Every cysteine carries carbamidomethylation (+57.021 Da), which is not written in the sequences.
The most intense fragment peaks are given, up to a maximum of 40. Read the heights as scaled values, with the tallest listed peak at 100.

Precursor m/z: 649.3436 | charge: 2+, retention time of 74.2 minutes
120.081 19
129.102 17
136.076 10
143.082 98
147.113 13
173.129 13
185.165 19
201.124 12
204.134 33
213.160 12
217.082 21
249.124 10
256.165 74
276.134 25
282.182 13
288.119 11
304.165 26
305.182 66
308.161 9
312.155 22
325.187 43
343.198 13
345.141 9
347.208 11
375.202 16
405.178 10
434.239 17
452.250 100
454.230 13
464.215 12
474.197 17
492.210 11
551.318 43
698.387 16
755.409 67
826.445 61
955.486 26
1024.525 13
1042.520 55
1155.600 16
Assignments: 147.113 is y1 +K, 204.134 is y2 +G, 305.182 is y3 +T, 452.250 is y4 +F, 551.318 is y5 +V, 698.387 is y6 +F, 755.409 is y7 +G, 826.445 is y8 +A, 955.486 is y9 +E, 1042.520 is y10 +S, 1155.600 is y11 +L, 143.082 is b1 +[Carbamyl]-V, 256.165 is b2 +L, 343.198 is b3 +S, 129.102 is y1-H2O, 434.239 is y4-H2O, 325.187 is b3-H2O, 454.230 is b4-H2O, 173.129 is internal LS-CO, 201.124 is internal LS, 217.082 is internal SE, 249.124 is internal FT, 276.134 is internal AGF, 288.119 is internal SEA, 304.165 is internal GFV, 345.141 is internal SEAG, 375.202 is internal AGFV, 405.178 is internal EAGF, 120.081 is imm(F)
Peptide: [Carbamyl]-VLSEAGFVFTGK, probability 0.99
PTMs: carbamylation on the N-terminus
Molecular formula: C60H92N14O18
Calculated monoisotopic mass: 1296.6714 Da
Error: +1.0 ppm
Intensity explained: 86%
Backbone bonds with an ion: 11 of 11
Taxon: Homo sapiens
Observed mass: 1296.673 Da
Stretches of unproven order: none

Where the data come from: Biological source: Homo sapiens. Sample conditions: clinical group: histologically normal; time: adult; material: monocytes; extract: basic reversed-phase peptide fractionation; method: basic reversed-phase fractionation, LTQ Orbitrap Elite; fraction: 17. Fragmentation = HCD.